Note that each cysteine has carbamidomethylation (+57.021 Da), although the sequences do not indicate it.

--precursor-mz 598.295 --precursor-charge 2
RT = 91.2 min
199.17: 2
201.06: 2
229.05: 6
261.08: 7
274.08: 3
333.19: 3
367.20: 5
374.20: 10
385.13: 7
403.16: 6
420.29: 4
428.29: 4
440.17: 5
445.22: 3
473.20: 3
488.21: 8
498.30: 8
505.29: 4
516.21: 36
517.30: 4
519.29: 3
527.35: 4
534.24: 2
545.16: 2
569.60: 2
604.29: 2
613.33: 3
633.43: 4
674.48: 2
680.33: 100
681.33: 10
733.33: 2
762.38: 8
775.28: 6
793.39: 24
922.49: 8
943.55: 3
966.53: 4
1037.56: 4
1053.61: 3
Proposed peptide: AAMELPYSGTR
Estimated probability: 99%
Also possible: none
Modified residues: none; Elemental formula: C51H82N14O17S; Matched intensity: 68%; Bonds covered: 7 of 10; Measured neutral mass: 1194.575 Da; Order not shown by the fragments: G9-R11
What each peak is:
199.17: 2 unassigned
201.06: 2 unassigned
229.05: 6 unassigned
261.08: 7 unassigned
274.08: 3 b3
333.19: 3 y3
367.20: 5 unassigned
374.20: 10 unassigned
385.13: 7 b4-H2O
403.16: 6 unassigned
420.29: 4 y4
428.29: 4 unassigned
440.17: 5 unassigned
445.22: 3 unassigned
473.20: 3 unassigned
488.21: 8 a5
498.30: 8 b5-H2O
505.29: 4 unassigned
516.21: 36 b5
517.30: 4 b5 isotope
519.29: 3 unassigned
527.35: 4 y9++
534.24: 2 unassigned
545.16: 2 unassigned
569.60: 2 unassigned
604.29: 2 unassigned
613.33: 3 b6
633.43: 4 unassigned
674.48: 2 unassigned
680.33: 100 y6
681.33: 10 y6 isotope
733.33: 2 unassigned
762.38: 8 unassigned
775.28: 6 unassigned
793.39: 24 y7
922.49: 8 y8
943.55: 3 unassigned
966.53: 4 unassigned
1037.56: 4 unassigned
1053.61: 3 y9

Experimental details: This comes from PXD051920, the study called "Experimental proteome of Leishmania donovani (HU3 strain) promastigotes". The sample material stems from Leishmania donovani. Conditions of this sample: strain: HU3; material: promastigote cells; time: mid-logarithmic growth phase; medium: RPMI with 10% fetal bovine serum and hemin. enzyme=trypsin. What were the spectra measured on? LTQ Orbitrap Velos. Fragment masses are of low resolution, good to about 0.5 m/z.